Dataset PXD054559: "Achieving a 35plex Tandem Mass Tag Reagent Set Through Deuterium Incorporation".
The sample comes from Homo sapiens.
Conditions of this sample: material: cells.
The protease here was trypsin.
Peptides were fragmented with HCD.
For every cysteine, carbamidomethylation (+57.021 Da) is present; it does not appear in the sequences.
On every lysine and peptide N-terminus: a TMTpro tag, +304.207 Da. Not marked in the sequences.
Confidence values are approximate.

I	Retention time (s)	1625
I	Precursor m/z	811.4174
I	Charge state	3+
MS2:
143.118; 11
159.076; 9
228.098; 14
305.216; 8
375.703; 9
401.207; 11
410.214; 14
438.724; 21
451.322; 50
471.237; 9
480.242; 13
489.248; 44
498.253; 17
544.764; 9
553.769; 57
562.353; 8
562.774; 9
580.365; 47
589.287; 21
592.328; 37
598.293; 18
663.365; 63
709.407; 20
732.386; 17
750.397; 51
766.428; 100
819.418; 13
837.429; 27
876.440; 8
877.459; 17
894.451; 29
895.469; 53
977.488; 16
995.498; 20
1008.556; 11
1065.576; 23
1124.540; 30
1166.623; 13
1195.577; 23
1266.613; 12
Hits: {"GTEASSGTEAATGLEGEEK": "confident, 99%"}
PTMs: only the fixed ones
Molecular formula: C88[13C]14H168N22[15N]4O41
Theoretical neutral mass: 2431.2211 Da
Mass error: +3.8 ppm
Matched intensity: 73%
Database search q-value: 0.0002
Peak labels: 159.08 internal AS, 305.22 intact tag, 401.21 internal TGLE, 451.32 y1, 562.35 y2-18, 580.37 y2, 592.33 b3, 663.37 b4, 709.41 y3, 732.39 b5-18, 750.40 b5, 766.43 y4, 819.42 b6-18, 837.43 b6, 876.44 b7-18, 877.46 y5-18, 894.45 b7, 895.47 y5, 977.49 b8-18, 995.50 b8, 1008.56 y6, 1065.58 y7, 1124.54 b9, 1166.62 y8, 1195.58 b10, 1266.61 b11